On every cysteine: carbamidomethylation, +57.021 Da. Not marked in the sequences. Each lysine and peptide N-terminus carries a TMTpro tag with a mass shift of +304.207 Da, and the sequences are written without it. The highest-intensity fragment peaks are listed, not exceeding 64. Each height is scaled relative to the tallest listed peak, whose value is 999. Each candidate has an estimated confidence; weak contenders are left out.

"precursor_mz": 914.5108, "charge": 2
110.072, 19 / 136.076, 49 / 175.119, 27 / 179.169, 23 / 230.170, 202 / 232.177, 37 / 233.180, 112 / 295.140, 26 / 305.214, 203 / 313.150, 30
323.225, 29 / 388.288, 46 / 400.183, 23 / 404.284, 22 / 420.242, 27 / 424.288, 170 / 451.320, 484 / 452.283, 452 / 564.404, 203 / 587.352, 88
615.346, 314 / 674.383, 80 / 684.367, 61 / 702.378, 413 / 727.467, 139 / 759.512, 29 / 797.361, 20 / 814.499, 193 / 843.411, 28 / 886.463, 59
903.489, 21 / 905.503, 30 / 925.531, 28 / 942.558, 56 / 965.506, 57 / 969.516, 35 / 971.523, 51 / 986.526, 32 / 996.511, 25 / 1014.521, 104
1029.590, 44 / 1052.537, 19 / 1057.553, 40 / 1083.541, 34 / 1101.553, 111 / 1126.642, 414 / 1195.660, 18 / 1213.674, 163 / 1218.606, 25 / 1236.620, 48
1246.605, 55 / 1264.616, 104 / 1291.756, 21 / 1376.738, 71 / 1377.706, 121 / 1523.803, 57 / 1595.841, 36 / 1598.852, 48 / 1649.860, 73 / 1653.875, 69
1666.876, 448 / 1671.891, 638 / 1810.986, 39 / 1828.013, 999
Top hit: FYSPSQSYLK, probability 0.70; else FYSPSQSYIK, probability 0.30
I/L variants: identical fragment masses.
Observed mass: 1827.007 Da
Fragment ions, taking the likeliest candidate: 136.076: immonium Y; 295.140: int PSQ-H2O; 305.214: tag ion; 313.150: int PSQ; 400.183: int SPSQ; 424.288: a1; 451.320: y1; 452.283: b1; 564.404: y2; 587.352: a2; 615.346: b2; 674.383: a3; 684.367: b3-H2O; 702.378: b3; 727.467: y3; 814.499: y4; 886.463: b5; 905.503: precursor-H2O^2; 925.531: y5-NH3; 942.558: y5; 986.526: a6; 996.511: b6-H2O; 1014.521: b6; 1029.590: y6; 1083.541: b7-H2O; 1101.553: b7; 1126.642: y7; 1195.660: y8-H2O; 1213.674: y8; 1236.620: a8; 1246.605: b8-H2O; 1264.616: b8; 1376.738: y9; 1377.706: b9; 1828.013: precursor

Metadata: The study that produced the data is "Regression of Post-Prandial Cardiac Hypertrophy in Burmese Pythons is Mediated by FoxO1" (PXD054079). organism=Python bivittatus. Conditions of this sample: material: heart ventricle tissue; mixed: pooled feeding timepoints (TMT multiplex). enzyme=trypsin. Measured on Q Exactive HF-X. These are deconvoluted peaks, so an ion of higher charge, the precursor included, can appear at its 1+ m/z.